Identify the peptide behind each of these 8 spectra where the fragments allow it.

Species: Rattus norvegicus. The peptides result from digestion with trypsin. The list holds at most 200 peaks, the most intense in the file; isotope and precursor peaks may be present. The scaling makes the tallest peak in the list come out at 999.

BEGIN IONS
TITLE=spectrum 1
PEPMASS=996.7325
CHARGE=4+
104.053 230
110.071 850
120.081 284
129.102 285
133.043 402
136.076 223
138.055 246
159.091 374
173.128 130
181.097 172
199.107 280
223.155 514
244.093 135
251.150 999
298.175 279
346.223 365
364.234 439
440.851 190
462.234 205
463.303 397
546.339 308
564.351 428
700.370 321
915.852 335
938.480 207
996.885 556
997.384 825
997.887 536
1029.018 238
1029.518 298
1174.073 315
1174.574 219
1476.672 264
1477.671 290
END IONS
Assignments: 462.234 [y3 +WEK], 1476.672 [y11], 1029.018 [y17^2], 251.150 [b2 +HL], 364.234 [b3 +I], 463.303 [b4 +V], 564.351 [b5 +T], 129.102 [y1-H2O], 346.223 [b3-H2O], 546.339 [b5-H2O], 223.155 [a2], 181.097 [int TP-H2O], 199.107 [int TP], 244.093 [int DQ], 298.175 [int VTP], 104.053 [imm M], 110.071 [imm H], 133.043 [imm C(cam)], 136.076 [imm Y], 159.091 [imm W], 1029.518 [y17^2 13C], 1477.671 [y11 13C]
Putative peptide: HLIVTPSGC(+57.02)GEQNMIGMTPTVIAVHYLDQTEQWEK selected as M+1 - possible

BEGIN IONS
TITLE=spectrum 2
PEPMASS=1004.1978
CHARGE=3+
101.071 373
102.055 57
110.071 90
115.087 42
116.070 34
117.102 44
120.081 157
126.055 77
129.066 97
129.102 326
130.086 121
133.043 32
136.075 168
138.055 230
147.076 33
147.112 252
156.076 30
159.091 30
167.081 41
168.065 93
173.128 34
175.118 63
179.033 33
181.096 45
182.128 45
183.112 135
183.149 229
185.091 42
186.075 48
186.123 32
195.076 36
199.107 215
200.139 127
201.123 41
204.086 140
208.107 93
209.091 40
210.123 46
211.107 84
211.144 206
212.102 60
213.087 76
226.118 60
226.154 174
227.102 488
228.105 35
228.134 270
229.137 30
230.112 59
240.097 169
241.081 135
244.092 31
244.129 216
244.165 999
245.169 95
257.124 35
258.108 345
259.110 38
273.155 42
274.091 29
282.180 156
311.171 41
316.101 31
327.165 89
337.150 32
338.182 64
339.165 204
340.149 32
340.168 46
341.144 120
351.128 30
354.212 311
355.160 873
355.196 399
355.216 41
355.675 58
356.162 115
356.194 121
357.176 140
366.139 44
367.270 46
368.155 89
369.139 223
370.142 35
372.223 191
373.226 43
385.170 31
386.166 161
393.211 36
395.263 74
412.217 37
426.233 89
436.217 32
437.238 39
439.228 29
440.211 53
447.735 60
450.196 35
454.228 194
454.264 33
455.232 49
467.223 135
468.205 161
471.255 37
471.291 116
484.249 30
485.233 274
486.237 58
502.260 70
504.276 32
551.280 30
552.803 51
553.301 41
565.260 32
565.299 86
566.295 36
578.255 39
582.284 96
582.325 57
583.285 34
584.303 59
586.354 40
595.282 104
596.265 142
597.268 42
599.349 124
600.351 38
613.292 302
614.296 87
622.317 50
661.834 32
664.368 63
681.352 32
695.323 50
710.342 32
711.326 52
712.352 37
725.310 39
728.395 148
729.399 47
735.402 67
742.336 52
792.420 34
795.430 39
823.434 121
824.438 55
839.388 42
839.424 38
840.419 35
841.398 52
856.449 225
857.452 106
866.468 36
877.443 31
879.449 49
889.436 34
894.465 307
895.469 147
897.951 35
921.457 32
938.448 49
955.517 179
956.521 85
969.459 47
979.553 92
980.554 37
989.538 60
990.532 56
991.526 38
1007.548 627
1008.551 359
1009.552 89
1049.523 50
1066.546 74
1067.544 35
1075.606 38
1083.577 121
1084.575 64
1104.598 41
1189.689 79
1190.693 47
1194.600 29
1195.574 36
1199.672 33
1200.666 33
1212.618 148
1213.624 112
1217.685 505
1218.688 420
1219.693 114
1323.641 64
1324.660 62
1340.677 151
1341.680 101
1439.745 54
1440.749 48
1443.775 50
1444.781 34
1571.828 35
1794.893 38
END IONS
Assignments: 147.112 [y1 +K], 244.165 [y2 +P], 372.223 [y3 +Q], 471.291 [y4 +V], 599.349 [y5 +Q], 728.395 [y6 +E], 856.449 [y7 +Q], 955.517 [y8 +V], 1083.577 [y9 +Q], 1212.618 [y10 +E], 1340.677 [y11 +Q], 1439.745 [y12 +V], 186.123 [b2 +KG], 273.155 [b3 +S], 485.233 [b5 +PD], 613.292 [b6 +Q], 710.342 [b7 +P], 355.675 [b7^2], 823.434 [b8 +L], 412.217 [b8^2], 894.465 [b9 +A], 447.735 [b9^2], 1007.548 [b10 +L], 504.276 [b10^2], 1104.598 [b11 +P], 552.803 [b11^2], 1217.685 [b12 +L], 1443.775 [b14 +PE], 1571.828 [b15 +Q], 129.102 [y1-H2O], 130.086 [y1-NH3], 226.154 [y2-H2O], 354.212 [y3-H2O], 355.196 [y3-NH3], 454.264 [y4-NH3], 582.325 [y5-NH3], 839.424 [y7-NH3], 1066.546 [y9-NH3], 1194.600 [y10-H2O], 1323.641 [y11-NH3], 661.834 [y11-H2O^2], 467.223 [b5-H2O], 468.205 [b5-NH3], 595.282 [b6-H2O], 596.265 [b6-NH3], 877.443 [b9-NH3], 989.538 [b10-H2O], 1200.666 [b12-NH3], 795.430 [a8], 866.468 [a9], 979.553 [a10], 1189.689 [a12], 167.081 [int SP-H2O], 183.149 [int PL-CO], 185.091 [int SP], 199.107 [int PE-CO], 200.139 [int QV-CO], 209.091 [int PE-H2O], 211.144 [int PL], 213.087 [int PD], 226.118 [int QP], 227.102 [int PE], 228.134 [int QV], 230.112 [int EQ-CO], 240.097 [int EQ-H2O], 244.092 [int DQ], 258.108 [int EQ], 282.180 [int PLA], 337.150 [int PEQ-H2O], 339.165 [int EQV-H2O], 341.144 [int PDQ], 355.160 [int PEQ], 356.194 [int QVQ], 357.176 [int EQV], 368.155 [int QEQ-H2O], 386.166 [int QEQ], 395.263 [int PLAL], 437.238 [int PLPE], 454.228 [int DQPL], 551.280 [int PDQPL], 565.299 [int PLPEQ], 582.284 [int PEQVQ], 622.317 [int PDQPLA], 664.368 [int PLPEQV], 711.326 [int PEQVQE], 101.071 [imm Q], 102.055 [imm E], 228.105 [int PE 13C], 229.137 [int QV 13C], 245.169 [y2 13C], 259.110 [int EQ 13C], 340.168 [int EQV-H2O 13C], 355.216 [y3-H2O 13C], 373.226 [y3 13C], 455.232 [int DQPL 13C], 486.237 [b5 13C], 553.301 [b11^2 13C], 583.285 [int PEQVQ 13C], 597.268 [b6-NH3 13C], 600.351 [y5 13C], 614.296 [b6 13C], 729.399 [y6 13C], 824.438 [b8 13C], 857.452 [y7 13C], 895.469 [b9 13C], 956.521 [y8 13C], 980.554 [a10 13C], 1008.551 [b10 13C], 1009.552 [b10 13C2], 1067.544 [y9-NH3 13C], 1084.575 [y9 13C], 1190.693 [a12 13C], 1213.624 [y10 13C], 1218.688 [b12 13C], 1219.693 [b12 13C2], 1341.680 [y11 13C], 1440.749 [y12 13C], 1444.781 [b14 13C]
Putative peptide: KGSPDQPLALPLPEQVQEQVQEQVQPK - confident
Theoretical neutral mass: 3009.5771 Da
Matched intensity: 76%
Bond coverage: 23 of 26
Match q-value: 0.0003
Residues whose order the peaks leave open: K1-G2, P4-D5, P13-E14

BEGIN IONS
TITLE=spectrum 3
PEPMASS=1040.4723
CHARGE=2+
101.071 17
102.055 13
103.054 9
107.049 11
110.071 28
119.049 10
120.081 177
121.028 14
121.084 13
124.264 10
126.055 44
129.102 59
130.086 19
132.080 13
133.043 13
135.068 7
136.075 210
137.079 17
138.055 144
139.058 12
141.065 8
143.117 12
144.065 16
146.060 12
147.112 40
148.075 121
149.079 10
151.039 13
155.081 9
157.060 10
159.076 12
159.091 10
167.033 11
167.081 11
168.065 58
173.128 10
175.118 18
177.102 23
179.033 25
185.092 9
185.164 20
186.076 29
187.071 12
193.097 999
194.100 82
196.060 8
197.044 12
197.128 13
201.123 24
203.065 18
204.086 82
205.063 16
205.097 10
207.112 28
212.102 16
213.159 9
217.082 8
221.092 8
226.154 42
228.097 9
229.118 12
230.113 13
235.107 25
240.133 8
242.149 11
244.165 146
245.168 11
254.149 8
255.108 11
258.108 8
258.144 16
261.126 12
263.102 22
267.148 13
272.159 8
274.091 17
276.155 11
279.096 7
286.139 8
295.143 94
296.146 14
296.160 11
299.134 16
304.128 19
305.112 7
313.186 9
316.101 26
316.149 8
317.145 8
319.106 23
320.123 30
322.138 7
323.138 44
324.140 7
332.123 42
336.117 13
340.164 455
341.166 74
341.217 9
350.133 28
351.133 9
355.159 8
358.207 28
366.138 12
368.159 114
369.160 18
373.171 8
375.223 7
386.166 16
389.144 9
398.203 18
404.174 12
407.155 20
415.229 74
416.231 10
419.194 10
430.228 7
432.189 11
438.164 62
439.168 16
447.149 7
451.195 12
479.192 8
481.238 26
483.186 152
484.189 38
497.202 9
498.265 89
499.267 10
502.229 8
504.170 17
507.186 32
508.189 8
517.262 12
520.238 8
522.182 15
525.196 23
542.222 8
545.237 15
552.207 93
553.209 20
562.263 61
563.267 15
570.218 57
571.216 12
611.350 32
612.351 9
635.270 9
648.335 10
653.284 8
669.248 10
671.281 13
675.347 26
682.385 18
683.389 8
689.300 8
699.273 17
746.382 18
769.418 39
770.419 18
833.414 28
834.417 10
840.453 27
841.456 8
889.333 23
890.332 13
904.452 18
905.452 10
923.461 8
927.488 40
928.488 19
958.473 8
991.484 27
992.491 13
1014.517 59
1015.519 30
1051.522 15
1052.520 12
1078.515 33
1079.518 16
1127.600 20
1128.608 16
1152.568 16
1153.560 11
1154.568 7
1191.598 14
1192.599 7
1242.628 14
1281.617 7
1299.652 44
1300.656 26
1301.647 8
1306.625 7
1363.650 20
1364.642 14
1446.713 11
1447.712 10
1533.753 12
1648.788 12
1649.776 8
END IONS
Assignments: 147.112 [y1 +K], 244.165 [y2 +P], 358.207 [y3 +N], 415.229 [y4 +G], 562.263 [y5 +M(+15.99)], 675.347 [y6 +I], 746.382 [y7 +A], 833.414 [y8 +S], 904.452 [y9 +A], 991.484 [y10 +S], 1078.515 [y11 +S], 1191.598 [y12 +L], 1306.625 [y13 +D], 1363.650 [y14 +G], 221.092 [b1 +(+57.02)-Y], 368.159 [b2 +F], 483.186 [b3 +D], 570.218 [b4 +S], 889.333 [b7 +FGD], 129.102 [y1-H2O], 130.086 [y1-NH3], 226.154 [y2-H2O], 398.203 [y4-NH3], 498.265 [y5-CH4SO], 545.237 [y5-NH3], 611.350 [y6-CH4SO], 682.385 [y7-CH4SO], 769.418 [y8-CH4SO], 840.453 [y9-CH4SO], 927.488 [y10-CH4SO], 1014.517 [y11-CH4SO], 1127.600 [y12-CH4SO], 1242.628 [y13-CH4SO], 1299.652 [y14-CH4SO], 1446.713 [y15-CH4SO], 1533.753 [y16-CH4SO], 552.207 [b4-H2O], 699.273 [b5-H2O], 193.097 [a1], 340.164 [a2], 542.222 [a4], 141.065 [int SA-H2O], 159.076 [int SA], 173.128 [int LS-CO], 177.102 [int FG-CO], 201.123 [int LS], 203.065 [int DS], 205.063 [int M(+15.99)G], 205.097 [int FG], 207.112 [int SF-CO], 212.102 [int NP], 229.118 [int DL], 230.113 [int ASA], 235.107 [int SF], 254.149 [int SAI-H2O], 261.126 [int IM(+15.99)], 263.102 [int FD], 272.159 [int SAI], 286.139 [int GDL], 316.149 [int DLS], 317.145 [int SASA], 319.106 [int M(+15.99)GN], 320.123 [int FGD], 332.123 [int FDS-H2O], 350.133 [int FDS], 373.171 [int GDLS], 407.155 [int DSFG], 419.194 [int SAIM(+15.99)], 432.189 [int IM(+15.99)GN], 497.202 [int FDSF], 120.081 [imm F], 136.075 [imm Y], 121.084 [imm F 13C], 137.079 [imm Y 13C], 194.100 [a1 13C], 245.168 [y2 13C], 341.166 [a2 13C], 351.133 [int FDS 13C], 369.160 [b2 13C], 416.231 [y4 13C], 484.189 [b3 13C], 499.267 [y5-CH4SO 13C], 553.209 [b4-H2O 13C], 563.267 [y5 13C], 571.216 [b4 13C], 612.351 [y6-CH4SO 13C], 683.389 [y7-CH4SO 13C], 770.419 [y8-CH4SO 13C], 834.417 [y8 13C], 841.456 [y9-CH4SO 13C], 890.332 [b7 13C], 905.452 [y9 13C], 928.488 [y10-CH4SO 13C], 992.491 [y10 13C], 1015.519 [y11-CH4SO 13C], 1079.518 [y11 13C], 1128.608 [y12-CH4SO 13C], 1192.599 [y12 13C], 1300.656 [y14-CH4SO 13C], 1364.642 [y14 13C], 1447.712 [y15-CH4SO 13C]
Putative peptide: (+57.02)-YFDSFGDLSSASAIM(+15.99)GNPK - likely

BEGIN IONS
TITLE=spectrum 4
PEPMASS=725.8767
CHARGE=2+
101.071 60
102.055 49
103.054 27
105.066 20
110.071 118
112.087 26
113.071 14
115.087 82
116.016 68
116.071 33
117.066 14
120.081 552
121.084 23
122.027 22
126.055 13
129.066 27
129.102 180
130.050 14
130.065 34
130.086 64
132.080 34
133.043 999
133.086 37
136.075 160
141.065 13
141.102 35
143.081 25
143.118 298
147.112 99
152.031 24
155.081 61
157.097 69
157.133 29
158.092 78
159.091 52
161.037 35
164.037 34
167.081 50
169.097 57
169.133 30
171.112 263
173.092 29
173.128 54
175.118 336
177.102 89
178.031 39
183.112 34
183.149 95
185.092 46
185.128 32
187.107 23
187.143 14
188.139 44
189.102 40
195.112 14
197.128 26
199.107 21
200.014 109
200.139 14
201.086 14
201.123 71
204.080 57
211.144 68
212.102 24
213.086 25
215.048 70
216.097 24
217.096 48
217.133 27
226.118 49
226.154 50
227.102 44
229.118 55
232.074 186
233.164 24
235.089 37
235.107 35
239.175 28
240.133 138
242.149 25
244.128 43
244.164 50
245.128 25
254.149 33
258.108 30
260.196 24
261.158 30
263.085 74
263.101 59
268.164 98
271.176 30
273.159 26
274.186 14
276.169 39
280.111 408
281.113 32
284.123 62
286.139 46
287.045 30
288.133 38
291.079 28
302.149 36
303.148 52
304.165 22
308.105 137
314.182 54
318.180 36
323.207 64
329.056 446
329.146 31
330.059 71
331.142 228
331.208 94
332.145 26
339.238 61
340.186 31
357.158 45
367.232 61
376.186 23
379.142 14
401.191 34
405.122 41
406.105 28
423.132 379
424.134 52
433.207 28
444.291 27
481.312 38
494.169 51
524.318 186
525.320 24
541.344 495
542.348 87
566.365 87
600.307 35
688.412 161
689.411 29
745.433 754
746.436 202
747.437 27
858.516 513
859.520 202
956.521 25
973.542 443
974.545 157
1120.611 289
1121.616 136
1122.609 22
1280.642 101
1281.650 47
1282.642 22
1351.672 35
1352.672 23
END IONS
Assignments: 175.118 [y1 +R], 274.186 [y2 +V], 331.208 [y3 +G], 444.291 [y4 +L], 541.344 [y5 +P], 688.412 [y6 +F], 745.433 [y7 +G], 858.516 [y8 +L], 973.542 [y9 +D], 1120.611 [y10 +F], 1280.642 [y11 +C(+57.02)], 1351.672 [y12 +A], 171.112 [b2 +VA], 331.142 [b3 +C(+57.02)], 158.092 [y1-NH3], 314.182 [y3-NH3], 524.318 [y5-NH3], 956.521 [y9-NH3], 143.118 [a2], 303.148 [a3], 129.102 [int GV-CO], 157.097 [int GV], 183.149 [int PL-CO], 201.123 [int DL-CO], 204.080 [int AC(+57.02)-CO], 211.144 [int PL], 217.133 [int FP-CO], 229.118 [int DL], 232.074 [int AC(+57.02)], 235.107 [int FD-CO], 245.128 [int FP], 263.101 [int FD], 268.164 [int PLG], 280.111 [int C(+57.02)F-CO], 286.139 [int DLG], 302.149 [int GFP], 308.105 [int C(+57.02)F], 318.180 [int LGF], 367.232 [int PLGV], 376.186 [int FDL], 379.142 [int AC(+57.02)F], 423.132 [int C(+57.02)FD], 433.207 [int FDLG], 494.169 [int AC(+57.02)FD], 112.087 [imm R-NH3], 120.081 [imm F], 133.043 [imm C(cam)], 121.084 [imm F 13C], 281.113 [int C(+57.02)F-CO 13C], 332.145 [b3 13C], 424.134 [int C(+57.02)FD 13C], 525.320 [y5-NH3 13C], 542.348 [y5 13C], 689.411 [y6 13C], 746.436 [y7 13C], 747.437 [y7 13C2], 859.520 [y8 13C], 974.545 [y9 13C], 1121.616 [y10 13C], 1281.650 [y11 13C], 1352.672 [y12 13C]
Putative peptide: VAC(+57.02)FDLGFPLGVR - confident
Theoretical neutral mass: 1449.7439 Da
Matched intensity: 69%
Bond coverage: 12 of 12
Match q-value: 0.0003
Residues whose order the peaks leave open: none

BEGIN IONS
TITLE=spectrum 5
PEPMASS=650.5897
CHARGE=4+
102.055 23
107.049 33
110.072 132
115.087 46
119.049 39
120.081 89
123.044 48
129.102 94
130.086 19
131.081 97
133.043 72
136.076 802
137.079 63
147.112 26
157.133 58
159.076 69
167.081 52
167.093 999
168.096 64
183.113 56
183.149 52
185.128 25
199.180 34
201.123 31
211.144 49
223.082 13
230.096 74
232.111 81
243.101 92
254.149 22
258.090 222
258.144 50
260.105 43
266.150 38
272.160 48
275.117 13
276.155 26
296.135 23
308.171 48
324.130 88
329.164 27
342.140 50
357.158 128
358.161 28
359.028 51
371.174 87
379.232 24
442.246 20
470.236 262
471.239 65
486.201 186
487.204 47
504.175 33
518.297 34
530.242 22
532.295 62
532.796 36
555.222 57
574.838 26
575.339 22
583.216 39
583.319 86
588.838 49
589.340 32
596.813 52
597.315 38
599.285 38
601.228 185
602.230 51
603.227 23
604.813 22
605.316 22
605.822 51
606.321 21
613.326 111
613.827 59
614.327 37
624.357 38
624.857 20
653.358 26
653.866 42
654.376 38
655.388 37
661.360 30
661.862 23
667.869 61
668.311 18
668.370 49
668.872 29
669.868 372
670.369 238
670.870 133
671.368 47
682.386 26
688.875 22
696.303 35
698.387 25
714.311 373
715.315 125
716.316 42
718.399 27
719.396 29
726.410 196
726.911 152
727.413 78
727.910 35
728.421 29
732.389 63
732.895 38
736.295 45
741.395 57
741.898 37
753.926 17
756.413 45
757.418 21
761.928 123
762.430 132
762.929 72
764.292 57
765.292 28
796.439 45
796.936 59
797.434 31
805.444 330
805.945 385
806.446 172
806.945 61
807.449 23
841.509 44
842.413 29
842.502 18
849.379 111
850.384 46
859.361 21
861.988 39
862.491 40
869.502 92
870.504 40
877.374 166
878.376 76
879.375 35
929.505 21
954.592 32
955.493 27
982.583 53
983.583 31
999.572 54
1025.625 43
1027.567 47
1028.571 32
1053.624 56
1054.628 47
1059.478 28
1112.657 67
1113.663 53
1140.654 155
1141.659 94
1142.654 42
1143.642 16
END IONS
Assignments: 147.112 [y1 +K], 276.155 [y2 +E], 583.319 [y4 +LH(+57.02)], 682.386 [y5 +V], 842.413 [y6 +C(+57.02)], 955.493 [y7 +L], 613.326 [y9^2 +NR], 669.868 [y10^2 +L], 726.410 [y11^2 +I], 761.928 [y12^2 +A], 805.444 [y13^2 +S], 861.988 [y14^2 +L], 211.144 [b2 +LP], 371.174 [b3 +C(+57.02)], 599.285 [b5 +VE], 714.311 [b6 +D], 877.374 [b7 +Y], 129.102 [y1-H2O], 130.086 [y1-NH3], 258.144 [y2-H2O], 604.813 [y9-NH3^2], 661.360 [y10-NH3^2], 796.439 [y13-H2O^2], 796.936 [y13-NH3^2], 696.303 [b6-H2O], 859.361 [b7-H2O], 1059.478 [b9-H2O], 183.149 [a2], 849.379 [a7], 254.149 [int LSA-H2O], 272.160 [int LSA], 357.158 [int PC(+57.02)V], 486.201 [int PC(+57.02)VE], 504.175 [int C(+57.02)VED], 601.228 [int PC(+57.02)VED], 764.292 [int PC(+57.02)VEDY], 102.055 [imm E], 110.072 [imm H], 133.043 [imm C(cam)], 136.076 [imm Y], 137.079 [imm Y 13C], 358.161 [int PC(+57.02)V 13C], 487.204 [int PC(+57.02)VE 13C], 602.230 [int PC(+57.02)VED 13C], 605.316 [y9-NH3^2 13C], 613.827 [y9^2 13C], 614.327 [y9^2 13C2], 661.862 [y10-NH3^2 13C], 670.369 [y10^2 13C], 670.870 [y10^2 13C2], 671.368 [y10^2 13C3], 715.315 [b6 13C], 716.316 [b6 13C2], 726.911 [y11^2 13C], 727.413 [y11^2 13C2], 727.910 [y11^2 13C3], 762.430 [y12^2 13C], 762.929 [y12^2 13C2], 765.292 [int PC(+57.02)VEDY 13C], 797.434 [y13-NH3^2 13C], 805.945 [y13^2 13C], 806.446 [y13^2 13C2], 806.945 [y13^2 13C3], 850.384 [a7 13C], 862.491 [y14^2 13C], 878.376 [b7 13C], 879.375 [b7 13C2]
Putative peptide: LPC(+57.02)VEDYLSAILNRLC(+57.02)VLH(+57.02)EK - likely

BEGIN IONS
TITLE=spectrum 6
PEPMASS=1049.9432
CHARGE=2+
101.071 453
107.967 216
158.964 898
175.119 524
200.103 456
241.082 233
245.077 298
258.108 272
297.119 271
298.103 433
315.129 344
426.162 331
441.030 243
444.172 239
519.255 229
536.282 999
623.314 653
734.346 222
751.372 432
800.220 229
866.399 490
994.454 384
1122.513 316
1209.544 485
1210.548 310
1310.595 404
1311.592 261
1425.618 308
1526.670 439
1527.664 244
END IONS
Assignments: 175.119 [y1 +R], 536.282 [y4 +PTY], 623.314 [y5 +S], 751.372 [y6 +Q], 866.399 [y7 +D], 994.454 [y8 +Q], 1122.513 [y9 +Q], 1209.544 [y10 +S], 1310.595 [y11 +T], 1425.618 [y12 +D], 1526.670 [y13 +T], 245.077 [b2 +ED], 444.172 [b4 +AQ], 519.255 [y4-NH3], 734.346 [y6-NH3], 298.103 [b3-H2O], 426.162 [b4-H2O], 200.103 [int AQ], 258.108 [int QE], 315.129 [int DAQ], 101.071 [imm Q], 1210.548 [y10 13C], 1311.592 [y11 13C], 1527.664 [y13 13C]
Putative peptide: EDAQETDTSQQDQSPTYR - confident
Theoretical neutral mass: 2097.8723 Da
Matched intensity: 82%
Bond coverage: 13 of 17
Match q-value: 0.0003
Residues whose order the peaks leave open: E1-D2, A3-Q4, P15-Y17

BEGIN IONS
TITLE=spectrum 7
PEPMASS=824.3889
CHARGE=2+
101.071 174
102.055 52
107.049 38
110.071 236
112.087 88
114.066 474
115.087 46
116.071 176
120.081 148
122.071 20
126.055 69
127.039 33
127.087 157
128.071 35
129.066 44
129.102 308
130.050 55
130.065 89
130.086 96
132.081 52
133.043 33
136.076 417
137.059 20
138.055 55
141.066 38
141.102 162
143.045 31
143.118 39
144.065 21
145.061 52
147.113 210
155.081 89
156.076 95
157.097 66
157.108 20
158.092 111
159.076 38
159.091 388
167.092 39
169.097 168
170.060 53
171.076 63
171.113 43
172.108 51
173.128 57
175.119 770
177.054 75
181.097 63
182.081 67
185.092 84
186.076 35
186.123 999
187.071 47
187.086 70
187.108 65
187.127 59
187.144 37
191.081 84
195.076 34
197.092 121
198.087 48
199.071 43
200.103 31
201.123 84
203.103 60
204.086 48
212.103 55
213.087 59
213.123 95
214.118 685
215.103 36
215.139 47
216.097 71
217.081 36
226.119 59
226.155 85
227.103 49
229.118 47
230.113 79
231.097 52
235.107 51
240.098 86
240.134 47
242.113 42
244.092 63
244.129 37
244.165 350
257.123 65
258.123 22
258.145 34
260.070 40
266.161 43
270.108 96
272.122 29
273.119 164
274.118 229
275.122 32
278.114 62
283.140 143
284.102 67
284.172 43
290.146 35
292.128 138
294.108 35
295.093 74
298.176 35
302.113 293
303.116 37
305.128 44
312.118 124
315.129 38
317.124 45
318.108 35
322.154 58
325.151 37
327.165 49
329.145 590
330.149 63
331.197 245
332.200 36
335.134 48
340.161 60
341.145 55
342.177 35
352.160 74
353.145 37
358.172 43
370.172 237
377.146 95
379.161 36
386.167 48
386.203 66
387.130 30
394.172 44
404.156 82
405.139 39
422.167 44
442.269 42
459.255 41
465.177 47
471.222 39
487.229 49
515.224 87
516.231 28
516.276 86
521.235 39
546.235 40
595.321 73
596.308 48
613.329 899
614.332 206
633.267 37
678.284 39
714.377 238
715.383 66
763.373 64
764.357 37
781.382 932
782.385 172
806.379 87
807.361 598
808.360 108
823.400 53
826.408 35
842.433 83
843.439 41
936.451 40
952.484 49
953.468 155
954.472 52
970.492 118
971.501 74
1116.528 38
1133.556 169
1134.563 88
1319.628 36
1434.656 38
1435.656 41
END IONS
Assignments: 147.113 [y1 +K], 244.165 [y2 +P], 331.197 [y3 +S], 459.255 [y4 +Q], 516.276 [y5 +G], 613.329 [y6 +P], 714.377 [y7 +T], 842.433 [y8 +Q], 970.492 [y9 +Q], 1133.556 [y10 +Y], 1319.628 [y11 +W], 1434.656 [y12 +D], 214.118 [b2 +NV], 329.145 [b3 +D], 515.224 [b4 +W], 678.284 [b5 +Y], 129.102 [y1-H2O], 130.086 [y1-NH3], 226.155 [y2-H2O], 595.321 [y6-H2O], 596.308 [y6-NH3], 952.484 [y9-H2O], 953.468 [y9-NH3], 1116.528 [y10-NH3], 197.092 [b2-NH3], 312.118 [b3-NH3], 186.123 [a2], 487.229 [a4], 273.119 [int GQS], 283.140 [int PGQ], 327.165 [int QTP], 340.161 [int QQT-H2O], 358.172 [int QQT], 370.172 [int PGQS], 465.177 [int DWY], 521.235 [int YQQT], 101.071 [imm Q], 136.076 [imm Y], 159.091 [imm W], 330.149 [b3 13C], 332.200 [y3 13C], 516.231 [b4 13C], 614.332 [y6 13C], 715.383 [y7 13C], 843.439 [y8 13C], 954.472 [y9-NH3 13C], 971.501 [y9 13C], 1134.563 [y10 13C], 1435.656 [y12 13C]
Putative peptide: NVDWYQQTPGQSPK - confident
Theoretical neutral mass: 1646.7689 Da
Matched intensity: 44%
Bond coverage: 12 of 13
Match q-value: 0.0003
Residues whose order the peaks leave open: N1-V2

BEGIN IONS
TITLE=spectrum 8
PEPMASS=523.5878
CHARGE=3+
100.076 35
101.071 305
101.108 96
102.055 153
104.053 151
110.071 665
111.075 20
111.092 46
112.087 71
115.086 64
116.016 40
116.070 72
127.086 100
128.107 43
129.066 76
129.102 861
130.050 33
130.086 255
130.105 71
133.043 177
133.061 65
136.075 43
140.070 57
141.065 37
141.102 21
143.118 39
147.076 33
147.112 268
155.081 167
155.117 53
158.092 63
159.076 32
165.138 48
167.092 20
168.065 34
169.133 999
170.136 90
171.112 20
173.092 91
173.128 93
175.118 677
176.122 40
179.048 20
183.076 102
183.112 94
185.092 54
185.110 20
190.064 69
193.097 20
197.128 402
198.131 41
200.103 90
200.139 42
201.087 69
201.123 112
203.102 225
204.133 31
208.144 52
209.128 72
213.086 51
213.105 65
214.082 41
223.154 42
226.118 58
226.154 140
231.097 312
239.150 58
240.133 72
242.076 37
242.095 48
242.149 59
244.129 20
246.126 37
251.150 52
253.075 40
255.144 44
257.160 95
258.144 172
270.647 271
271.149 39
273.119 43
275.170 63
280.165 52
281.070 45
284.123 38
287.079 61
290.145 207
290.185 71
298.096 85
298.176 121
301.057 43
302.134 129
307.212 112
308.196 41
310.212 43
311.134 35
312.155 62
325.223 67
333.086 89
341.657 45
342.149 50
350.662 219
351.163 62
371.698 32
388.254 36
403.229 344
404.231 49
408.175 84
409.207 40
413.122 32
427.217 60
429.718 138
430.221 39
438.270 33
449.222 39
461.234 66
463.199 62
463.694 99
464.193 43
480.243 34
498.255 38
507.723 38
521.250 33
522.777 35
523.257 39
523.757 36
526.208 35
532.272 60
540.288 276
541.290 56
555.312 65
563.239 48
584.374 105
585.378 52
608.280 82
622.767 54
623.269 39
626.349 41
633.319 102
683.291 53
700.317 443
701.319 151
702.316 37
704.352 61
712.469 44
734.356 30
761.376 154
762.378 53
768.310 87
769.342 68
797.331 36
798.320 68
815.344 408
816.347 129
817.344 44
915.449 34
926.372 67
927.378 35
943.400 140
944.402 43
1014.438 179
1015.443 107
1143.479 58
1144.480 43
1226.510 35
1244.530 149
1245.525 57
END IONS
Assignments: 175.118 [y1 +R], 290.145 [y2 +D], 403.229 [y3 +L], 540.288 [y4 +H], 270.647 [y4^2], 700.317 [y5 +C(+57.02)], 350.662 [y5^2], 815.344 [y6 +N(+0.98)], 408.175 [y6^2], 943.400 [y7 +Q], 1014.438 [y8 +A], 507.723 [y8^2], 1143.479 [y9 +E], 1244.530 [y10 +T], 622.767 [y10^2], 226.154 [b2 +KP], 325.223 [b3 +V], 555.312 [b5 +TE], 626.349 [b6 +A], 158.092 [y1-NH3], 273.119 [y2-NH3], 683.291 [y5-NH3], 341.657 [y5-H2O^2], 342.149 [y5-NH3^2], 797.331 [y6-H2O], 798.320 [y6-NH3], 926.372 [y7-NH3], 463.199 [y7-H2O^2], 463.694 [y7-NH3^2], 563.239 [y9-H2O^2], 1226.510 [y10-H2O], 208.144 [b2-H2O], 209.128 [b2-NH3], 307.212 [b3-H2O], 308.196 [b3-NH3], 101.108 [a1], 280.165 [int PVT-H2O], 284.123 [int TEA-H2O], 298.176 [int PVT], 302.134 [int TEA], 413.122 [int N(+0.98)C(+57.02)H], 427.217 [int PVTE], 498.255 [int PVTEA], 526.208 [int N(+0.98)C(+57.02)HL], 101.071 [imm Q], 102.055 [imm E], 110.071 [imm H], 112.087 [imm R-NH3], 133.043 [imm C(cam)], 111.075 [imm H 13C], 176.122 [y1 13C], 271.149 [y4^2 13C], 351.163 [y5^2 13C], 404.231 [y3 13C], 464.193 [y7-NH3^2 13C], 541.290 [y4 13C], 623.269 [y10^2 13C], 701.319 [y5 13C], 702.316 [y5 13C2], 816.347 [y6 13C], 817.344 [y6 13C2], 927.378 [y7-NH3 13C], 944.402 [y7 13C], 1015.443 [y8 13C], 1144.480 [y9 13C], 1245.525 [y10 13C]
Putative peptide: KPVTEAQN(+0.98)C(+57.02)HLDR - confident
Theoretical neutral mass: 1567.7413 Da
Matched intensity: 47%
Bond coverage: 11 of 12
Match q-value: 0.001
Residues whose order the peaks leave open: K1-P2